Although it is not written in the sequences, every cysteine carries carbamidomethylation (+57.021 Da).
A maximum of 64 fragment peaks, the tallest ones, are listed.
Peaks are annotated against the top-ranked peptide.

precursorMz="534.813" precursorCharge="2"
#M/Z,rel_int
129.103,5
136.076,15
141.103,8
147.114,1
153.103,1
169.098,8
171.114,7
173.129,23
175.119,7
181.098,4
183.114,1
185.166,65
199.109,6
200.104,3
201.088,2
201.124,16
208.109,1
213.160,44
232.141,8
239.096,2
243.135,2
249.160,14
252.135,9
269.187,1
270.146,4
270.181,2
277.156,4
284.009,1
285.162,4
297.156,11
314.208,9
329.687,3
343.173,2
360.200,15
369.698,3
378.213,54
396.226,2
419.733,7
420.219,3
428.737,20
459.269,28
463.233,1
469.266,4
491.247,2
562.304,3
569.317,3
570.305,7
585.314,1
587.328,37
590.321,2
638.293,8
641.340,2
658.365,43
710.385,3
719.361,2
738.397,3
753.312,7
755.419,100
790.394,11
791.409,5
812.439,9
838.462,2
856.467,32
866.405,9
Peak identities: y1+ (175.119); y2+ (232.141); y3+ (360.200); y4+ (459.269); y5+ (587.328); y6+ (658.365); y6++ (329.687); y7+ (755.419); y7++ (378.213); y8+ (856.467); y8++ (428.737); b2+ (213.160); b3+ (314.208); y3-NH3+ (343.173); y5-NH3+ (570.305); y6-NH3+ (641.340); y7-NH3+ (738.397); y7-NH3++ (369.698); y8-H2O+ (838.462); y8-H2O++ (419.733); y8-NH3++ (420.219); y9-H2O++ (469.266); a2+ (185.166); PA-CO internal (141.103); PA internal (169.098); TP-CO internal (171.114); VT-CO internal (173.129); TP-H2O internal (181.098); VT-H2O internal (183.114); TP internal (199.109); AQ internal (200.104); VT internal (201.124); TPA-H2O internal (252.135); TPA internal (270.146); PAQ internal (297.156); PAQV internal (396.226)
Top candidate: LVTPAQVQGR (confidence 99%)
PTMs: none
Calculated monoisotopic mass: 1067.6087 Da
Intensity explained: 83%
Bonds covered: 8 of 9
Measured neutral mass: 1067.611 Da

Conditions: Species sampled: Homo sapiens. Fragmented by HCD.